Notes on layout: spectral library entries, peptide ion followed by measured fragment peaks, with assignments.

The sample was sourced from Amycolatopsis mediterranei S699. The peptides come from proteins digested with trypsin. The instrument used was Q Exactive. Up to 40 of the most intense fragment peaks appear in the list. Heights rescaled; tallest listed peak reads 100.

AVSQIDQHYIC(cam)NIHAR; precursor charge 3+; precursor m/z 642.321
143.118 = 100% a2
171.113 = 42% b2
173.128 = 5%
175.119 = 12% y1
216.098 = 32% SQ internal
240.135 = 5% b3-H2O
242.149 = 5% QI internal
246.156 = 10% y2
257.160 = 5%
383.215 = 16% y3
496.298 = 6% y4
499.295 = 6%
541.236 = 7%
541.743 = 16%
550.939 = 5%
592.294 = 16% y9(2+)
610.342 = 11% y5
647.317 = 9%
647.812 = 18% y10-NH3(2+)
656.322 = 9% y10(2+)
657.307 = 5%
709.326 = 9%
713.835 = 19% y11(2+)
770.375 = 64% y6
825.404 = 5% y13-H2O(2+)
825.898 = 11% y13-NH3(2+)
834.414 = 5% y13(2+)
869.407 = 12% y14-NH3(2+)
872.385 = 7%
877.924 = 60% y14(2+)
883.456 = 33% y7
942.525 = 5%
955.521 = 5%
985.453 = 7%
1026.561 = 17%
1046.520 = 36% y8
1154.614 = 6%
1183.583 = 15% y9
1311.644 = 5% y10
1426.659 = 6% y11
Estimated probability: 99%